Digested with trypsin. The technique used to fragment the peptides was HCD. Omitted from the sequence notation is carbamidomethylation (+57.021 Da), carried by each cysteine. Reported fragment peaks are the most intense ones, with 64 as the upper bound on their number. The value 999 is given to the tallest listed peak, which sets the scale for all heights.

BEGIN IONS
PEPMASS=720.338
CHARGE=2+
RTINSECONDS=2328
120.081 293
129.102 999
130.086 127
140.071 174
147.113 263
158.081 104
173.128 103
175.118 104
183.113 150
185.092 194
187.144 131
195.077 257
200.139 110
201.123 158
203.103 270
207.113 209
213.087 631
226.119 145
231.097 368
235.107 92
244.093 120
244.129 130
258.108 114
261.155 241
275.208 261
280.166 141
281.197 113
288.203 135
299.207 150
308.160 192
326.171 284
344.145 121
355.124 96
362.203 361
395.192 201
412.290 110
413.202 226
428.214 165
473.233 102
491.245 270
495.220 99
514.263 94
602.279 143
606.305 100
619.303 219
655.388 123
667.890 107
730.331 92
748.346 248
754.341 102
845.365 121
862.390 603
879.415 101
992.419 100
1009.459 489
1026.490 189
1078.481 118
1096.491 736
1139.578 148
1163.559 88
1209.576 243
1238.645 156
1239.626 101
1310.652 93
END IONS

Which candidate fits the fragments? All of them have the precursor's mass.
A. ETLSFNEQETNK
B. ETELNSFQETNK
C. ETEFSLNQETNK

Choice A, ETLSFNEQETNK.

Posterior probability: 99%
Marked peaks:
* 129.10 = y1-H2O
* 1096.49 = y9
* 213.09 = b2-H2O
* 862.39 = y7
* 1009.46 = y8
* 231.10 = b2
* 362.20 = y3
* 120.08 = immonium F
* 326.17 = b3-H2O
* 491.25 = y4
* 203.10 = a2
* 147.11 = y1
* 748.35 = y6
* 1209.58 = y10
* 261.16 = y2
* 413.20 = b4-H2O
* 619.30 = y5
* 207.11 = internal-SF-CO
* 201.12 = internal-LS
* 183.11 = internal-LS-H2O
* 602.28 = y5-NH3
* 244.13 = y2-NH3
* 130.09 = y1-NH3
* 845.37 = y7-NH3
* 244.09 = internal-NE
* 258.11 = internal-EQ
* 173.13 = internal-LS-CO
* 473.23 = y4-H2O
* 235.11 = internal-SF
* 730.33 = y6-H2O